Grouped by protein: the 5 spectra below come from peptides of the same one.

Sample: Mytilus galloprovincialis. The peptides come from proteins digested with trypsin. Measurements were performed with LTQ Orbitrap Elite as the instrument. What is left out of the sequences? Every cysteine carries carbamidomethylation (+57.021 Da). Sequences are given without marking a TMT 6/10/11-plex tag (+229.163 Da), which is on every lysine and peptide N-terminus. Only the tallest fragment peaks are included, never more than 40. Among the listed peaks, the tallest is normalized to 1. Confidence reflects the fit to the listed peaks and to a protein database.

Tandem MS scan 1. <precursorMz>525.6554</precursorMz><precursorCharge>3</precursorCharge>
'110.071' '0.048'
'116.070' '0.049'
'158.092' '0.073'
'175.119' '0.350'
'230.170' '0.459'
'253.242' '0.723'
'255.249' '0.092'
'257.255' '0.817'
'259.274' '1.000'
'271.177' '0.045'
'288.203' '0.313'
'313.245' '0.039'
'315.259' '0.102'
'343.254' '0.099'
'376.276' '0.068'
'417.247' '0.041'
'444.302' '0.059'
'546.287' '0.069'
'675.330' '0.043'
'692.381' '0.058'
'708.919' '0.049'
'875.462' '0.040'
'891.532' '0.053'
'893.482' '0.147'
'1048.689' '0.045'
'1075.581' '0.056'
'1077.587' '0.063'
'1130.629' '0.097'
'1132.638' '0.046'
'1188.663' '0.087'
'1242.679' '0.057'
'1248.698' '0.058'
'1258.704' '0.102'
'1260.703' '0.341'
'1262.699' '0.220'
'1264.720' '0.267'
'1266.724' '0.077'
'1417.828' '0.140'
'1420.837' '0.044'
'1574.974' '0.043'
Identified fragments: 158.092 [y1-NH3], 175.119 [y1], 230.170 [tag ion], 271.177 [y2-NH3], 288.203 [y2], 315.259 [a1], 343.254 [b1], 417.247 [y3], 444.302 [b2], 546.287 [y4], 675.330 [y5]
Peptide: LTVKEEELR [99%]

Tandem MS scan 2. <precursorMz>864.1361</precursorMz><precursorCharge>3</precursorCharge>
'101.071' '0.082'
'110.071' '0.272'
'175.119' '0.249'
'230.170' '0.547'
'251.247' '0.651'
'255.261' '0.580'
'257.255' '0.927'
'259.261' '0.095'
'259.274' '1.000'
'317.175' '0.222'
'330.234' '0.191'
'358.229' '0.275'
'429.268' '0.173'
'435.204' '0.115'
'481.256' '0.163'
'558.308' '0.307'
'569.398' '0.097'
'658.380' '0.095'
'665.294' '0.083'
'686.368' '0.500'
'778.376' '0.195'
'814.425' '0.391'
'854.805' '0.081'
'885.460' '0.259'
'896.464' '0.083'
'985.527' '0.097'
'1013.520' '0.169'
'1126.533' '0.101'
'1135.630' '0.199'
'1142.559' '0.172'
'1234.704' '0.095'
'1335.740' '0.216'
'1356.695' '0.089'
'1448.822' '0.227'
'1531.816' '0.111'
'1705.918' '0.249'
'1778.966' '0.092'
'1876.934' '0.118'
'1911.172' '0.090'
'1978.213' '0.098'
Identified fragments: 101.071 [Q immonium], 175.119 [y1], 230.170 [tag ion], 330.234 [a1], 358.229 [b1], 429.268 [b2], 435.204 [y3], 558.308 [b3], 665.294 [y5], 686.368 [b4], 778.376 [y6], 814.425 [b5], 885.460 [b6], 985.527 [a7], 1013.520 [b7], 1135.630 [y7], 1142.559 [b8], 1234.704 [y8], 1335.740 [y9], 1356.695 [b10], 1448.822 [y10], 1705.918 [y12]
Peptide: QAEQQAQELTVKLTEMER [99%]

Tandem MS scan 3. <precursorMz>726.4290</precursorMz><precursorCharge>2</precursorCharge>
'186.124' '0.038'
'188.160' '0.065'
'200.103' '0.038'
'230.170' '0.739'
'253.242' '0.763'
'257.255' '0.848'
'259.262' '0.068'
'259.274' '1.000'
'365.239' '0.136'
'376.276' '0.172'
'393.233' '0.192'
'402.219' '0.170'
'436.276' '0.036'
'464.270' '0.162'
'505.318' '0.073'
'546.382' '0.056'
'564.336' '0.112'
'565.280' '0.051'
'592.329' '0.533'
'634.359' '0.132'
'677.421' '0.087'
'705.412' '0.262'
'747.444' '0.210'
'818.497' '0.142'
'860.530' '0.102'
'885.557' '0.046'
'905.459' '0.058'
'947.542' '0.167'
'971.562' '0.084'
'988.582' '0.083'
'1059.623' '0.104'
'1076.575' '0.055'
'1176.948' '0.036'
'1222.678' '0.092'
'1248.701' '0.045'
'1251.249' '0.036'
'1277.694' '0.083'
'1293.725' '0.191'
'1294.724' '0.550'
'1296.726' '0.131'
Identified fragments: 230.170 [tag ion], 365.239 [a1], 376.276 [y1], 393.233 [b1], 436.276 [a2], 464.270 [b2], 505.318 [y2], 564.336 [a3], 592.329 [b3], 634.359 [y3], 677.421 [a4], 705.412 [b4], 747.444 [y4], 818.497 [b5], 860.530 [y5], 947.542 [b6], 971.562 [y6-NH3], 988.582 [y6], 1059.623 [y7], 1076.575 [b7]
Peptide: YAQIIEEK [99%]

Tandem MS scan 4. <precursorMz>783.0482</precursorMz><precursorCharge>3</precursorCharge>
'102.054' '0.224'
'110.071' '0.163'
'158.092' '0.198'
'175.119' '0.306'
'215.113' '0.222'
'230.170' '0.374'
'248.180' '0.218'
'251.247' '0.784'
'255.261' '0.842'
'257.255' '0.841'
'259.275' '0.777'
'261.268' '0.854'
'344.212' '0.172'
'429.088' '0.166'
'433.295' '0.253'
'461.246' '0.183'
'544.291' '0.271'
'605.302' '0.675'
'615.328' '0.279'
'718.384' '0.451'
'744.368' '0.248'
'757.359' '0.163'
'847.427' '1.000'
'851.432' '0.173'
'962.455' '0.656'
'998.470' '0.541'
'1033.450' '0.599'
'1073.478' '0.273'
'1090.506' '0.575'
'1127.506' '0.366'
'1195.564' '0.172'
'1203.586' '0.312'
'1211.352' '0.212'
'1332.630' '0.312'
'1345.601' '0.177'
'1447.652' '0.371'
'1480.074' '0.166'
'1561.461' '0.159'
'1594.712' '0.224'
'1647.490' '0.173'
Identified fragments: 102.054 [E immonium], 158.092 [y1-NH3], 175.119 [y1], 215.113 [y2-NH3], 230.170 [tag ion], 344.212 [b1], 461.246 [y5], 544.291 [b3], 605.302 [y7], 615.328 [b4], 718.384 [y8], 744.368 [b5], 847.427 [y9], 962.455 [y10], 998.470 [b7-NH3], 1073.478 [y11-NH3], 1090.506 [y11], 1127.506 [b8-NH3], 1203.586 [y12], 1332.630 [y13], 1447.652 [y14]
Peptide: NAEAERDELQDEIGSSAAGR [99%]

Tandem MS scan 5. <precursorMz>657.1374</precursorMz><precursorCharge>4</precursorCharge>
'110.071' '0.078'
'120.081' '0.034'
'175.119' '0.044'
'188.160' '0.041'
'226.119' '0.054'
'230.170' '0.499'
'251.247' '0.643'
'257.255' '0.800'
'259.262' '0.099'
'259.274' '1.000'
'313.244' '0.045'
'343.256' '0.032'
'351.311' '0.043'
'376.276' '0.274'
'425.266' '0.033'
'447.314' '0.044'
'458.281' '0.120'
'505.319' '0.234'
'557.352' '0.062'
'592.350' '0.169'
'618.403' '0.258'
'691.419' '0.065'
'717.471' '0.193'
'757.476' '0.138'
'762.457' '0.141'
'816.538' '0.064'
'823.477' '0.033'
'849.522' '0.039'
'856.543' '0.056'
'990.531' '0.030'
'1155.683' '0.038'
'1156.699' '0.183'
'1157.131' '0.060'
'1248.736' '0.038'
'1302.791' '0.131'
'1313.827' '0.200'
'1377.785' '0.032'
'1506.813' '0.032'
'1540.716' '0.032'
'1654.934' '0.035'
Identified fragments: 120.081 [F immonium], 230.170 [tag ion], 376.276 [y1], 425.266 [b3++], 505.319 [y2], 592.350 [y3], 691.419 [y4], 717.471 [b2-NH3], 762.457 [y5], 849.522 [b3], 1248.736 [b7], 1377.785 [b8], 1506.813 [b9]
Peptide: KFDQSLAEEKAVSEK [99%]

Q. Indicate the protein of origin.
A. Myosin heavy chain (MGAL_10B062845, A0A8B6EPW8).

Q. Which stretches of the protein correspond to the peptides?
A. LTVKEEELR (379-387), YAQIIEEK (407-414), QAEQQAQELTVKLTEMER (781-798), KFDQSLAEEKAVSEK (977-991), NAEAERDELQDEIGSSAAGR (1230-1249).

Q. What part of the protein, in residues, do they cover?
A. 70 of 1489 residues, which is 5%.